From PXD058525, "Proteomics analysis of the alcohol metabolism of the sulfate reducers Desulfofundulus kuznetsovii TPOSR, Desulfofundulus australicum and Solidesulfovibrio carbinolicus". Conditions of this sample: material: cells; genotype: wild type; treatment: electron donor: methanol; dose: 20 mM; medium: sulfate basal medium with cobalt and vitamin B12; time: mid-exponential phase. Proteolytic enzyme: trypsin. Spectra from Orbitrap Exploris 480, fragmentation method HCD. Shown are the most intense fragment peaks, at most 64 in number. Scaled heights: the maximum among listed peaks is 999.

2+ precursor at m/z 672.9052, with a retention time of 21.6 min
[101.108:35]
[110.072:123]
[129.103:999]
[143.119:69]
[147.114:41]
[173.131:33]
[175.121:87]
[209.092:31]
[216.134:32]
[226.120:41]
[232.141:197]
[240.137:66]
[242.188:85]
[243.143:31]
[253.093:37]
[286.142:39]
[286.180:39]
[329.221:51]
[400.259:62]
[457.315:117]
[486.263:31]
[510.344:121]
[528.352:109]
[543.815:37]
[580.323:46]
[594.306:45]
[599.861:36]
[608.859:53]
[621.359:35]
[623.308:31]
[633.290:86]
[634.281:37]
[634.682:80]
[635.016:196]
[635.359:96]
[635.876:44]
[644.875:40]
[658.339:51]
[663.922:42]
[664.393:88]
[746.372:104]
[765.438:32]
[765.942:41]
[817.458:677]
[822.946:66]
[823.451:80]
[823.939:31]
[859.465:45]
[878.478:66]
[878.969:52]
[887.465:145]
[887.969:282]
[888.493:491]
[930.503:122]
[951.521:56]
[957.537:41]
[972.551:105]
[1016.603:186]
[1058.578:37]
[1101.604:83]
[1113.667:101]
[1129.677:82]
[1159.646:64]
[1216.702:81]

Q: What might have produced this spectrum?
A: KSLKAPLIFDGR (0.99)

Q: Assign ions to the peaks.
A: y1 (175.121), y2 (232.141), y7 (817.458), y8 (888.493), y9 (1016.603), y10 (1129.677), y11 (1216.702), y11^2 (608.859), b2 (216.134), b3 (329.221), b4 (457.315), b5 (528.352), b10 (1113.667), y11-H2O^2 (599.861), b5-H2O (510.344), a1 (101.108), precursor-NH3^2 (664.393), SLKA internal (400.259)

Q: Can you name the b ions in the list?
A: b2, b3, b4, b5 and b10.

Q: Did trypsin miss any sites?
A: Missed cleavages: 2; C-terminal to K1 and K4.

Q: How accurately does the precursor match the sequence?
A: From the calculated m/z, 672.9035, an error of +2.5 ppm follows.

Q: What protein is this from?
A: UDP-glucose 6-dehydrogenase (C3Y92_12650, A0A4P6I2H5, Solidesulfovibrio carbinolicus), residues 410 to 421.